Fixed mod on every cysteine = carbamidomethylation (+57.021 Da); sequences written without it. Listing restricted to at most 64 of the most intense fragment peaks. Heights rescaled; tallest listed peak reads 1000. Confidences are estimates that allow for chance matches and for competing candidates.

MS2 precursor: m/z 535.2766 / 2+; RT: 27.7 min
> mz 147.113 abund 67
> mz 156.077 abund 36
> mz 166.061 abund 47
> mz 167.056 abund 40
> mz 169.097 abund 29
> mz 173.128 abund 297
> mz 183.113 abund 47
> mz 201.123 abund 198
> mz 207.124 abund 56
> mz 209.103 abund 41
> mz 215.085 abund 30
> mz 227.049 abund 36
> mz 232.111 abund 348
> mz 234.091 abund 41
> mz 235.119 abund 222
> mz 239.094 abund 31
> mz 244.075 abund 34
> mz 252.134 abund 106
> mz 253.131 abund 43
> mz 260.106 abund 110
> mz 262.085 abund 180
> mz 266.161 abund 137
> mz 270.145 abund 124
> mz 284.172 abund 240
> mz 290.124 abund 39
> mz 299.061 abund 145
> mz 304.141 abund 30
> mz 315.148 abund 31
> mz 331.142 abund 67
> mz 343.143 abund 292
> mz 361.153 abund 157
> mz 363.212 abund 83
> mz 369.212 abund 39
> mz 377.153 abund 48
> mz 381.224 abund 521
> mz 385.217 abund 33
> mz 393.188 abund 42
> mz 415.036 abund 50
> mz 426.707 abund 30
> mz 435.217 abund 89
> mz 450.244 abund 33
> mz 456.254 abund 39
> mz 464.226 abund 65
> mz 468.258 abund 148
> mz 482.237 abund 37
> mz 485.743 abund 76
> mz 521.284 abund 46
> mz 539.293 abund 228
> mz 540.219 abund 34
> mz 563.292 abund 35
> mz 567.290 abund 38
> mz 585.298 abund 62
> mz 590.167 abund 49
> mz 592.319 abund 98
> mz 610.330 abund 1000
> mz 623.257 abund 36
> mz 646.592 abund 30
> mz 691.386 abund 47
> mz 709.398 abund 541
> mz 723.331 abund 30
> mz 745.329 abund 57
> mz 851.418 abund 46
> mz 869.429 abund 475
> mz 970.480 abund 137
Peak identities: y1 +K = 147.113, y2 +H = 284.172, y3 +P = 381.224, y4 +S = 468.258, y5 +A = 539.293, y6 +A = 610.330, y7 +V = 709.398, y8 +C = 869.429, y8^2+ = 435.217, y9 +T = 970.480, y9^2+ = 485.743, b2 +VT = 201.123, b3 +C = 361.153, y2-H2O = 266.161, y3-H2O = 363.212, y4-H2O = 450.244, y5-H2O = 521.284, y6-H2O = 592.319, y7-H2O = 691.386, y8-H2O = 851.418, y8-NH3^2+ = 426.707, b2-H2O = 183.113, b3-H2O = 343.143, a2 = 173.128, internal-PH-CO = 207.124, internal-CV-CO = 232.111, internal-TC-CO = 234.091, internal-PH = 235.119, internal-TC-H2O = 244.075, internal-CV = 260.106, internal-TC = 262.085, internal-CVA = 331.142, internal-ASPH = 393.188
Potential peptides:
  VTCVAASPHK, 99%
Modifications: only the fixed ones
Formula: C45H76N14O14S
Precursor mass error: +0.0 ppm
Explained intensity: 80%
Bonds covered: 9 of 9
Organism: Homo sapiens
Neutral mass: 1068.539 Da
Order not shown by the fragments: none

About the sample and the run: Taxon: Homo sapiens. Experimental condition: material: cells; genotype: wild type EGFR; extract: EGFR immunoprecipitate; method: AP-MS, Q Exactive. Fragmentation was carried out by HCD.